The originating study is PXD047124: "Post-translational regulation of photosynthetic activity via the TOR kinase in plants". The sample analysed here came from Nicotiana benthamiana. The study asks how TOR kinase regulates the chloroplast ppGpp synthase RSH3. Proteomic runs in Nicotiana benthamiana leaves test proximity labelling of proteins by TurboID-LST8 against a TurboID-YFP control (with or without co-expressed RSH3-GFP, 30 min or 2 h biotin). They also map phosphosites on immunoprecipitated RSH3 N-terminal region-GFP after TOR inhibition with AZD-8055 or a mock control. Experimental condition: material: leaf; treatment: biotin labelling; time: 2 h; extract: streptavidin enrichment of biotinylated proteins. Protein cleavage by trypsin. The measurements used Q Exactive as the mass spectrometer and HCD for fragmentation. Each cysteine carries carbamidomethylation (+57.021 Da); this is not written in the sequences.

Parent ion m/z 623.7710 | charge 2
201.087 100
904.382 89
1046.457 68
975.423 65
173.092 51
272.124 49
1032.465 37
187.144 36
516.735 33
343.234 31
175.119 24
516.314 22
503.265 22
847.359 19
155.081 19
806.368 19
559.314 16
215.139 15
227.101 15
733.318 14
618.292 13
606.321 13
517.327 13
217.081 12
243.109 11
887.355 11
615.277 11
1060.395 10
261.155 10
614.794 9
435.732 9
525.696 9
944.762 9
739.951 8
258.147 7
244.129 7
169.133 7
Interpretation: AEAAGNDDCPVK
Confidence in the match: almost certain
PTMs: only the fixed ones; Elemental formula: C49H79N15O21S; Calculated monoisotopic mass: 1245.5296 Da; Share of listed intensity explained: 60%; Cleavages seen: 8 of 11; Order not fixed by the main ion series: A1-E2, P10-K12
Interpreted peaks: 173.092 (a2) | 201.087 (b2) | 243.109 (int(AGN)) | 244.129 (a3) | 272.124 (b3) | 343.234 (y3) | 503.265 (y4) | 618.292 (y5) | 733.318 (y6) | 847.359 (y7) | 887.355 (y8-NH3) | 904.382 (y8) | 975.423 (y9) | 1046.457 (y10)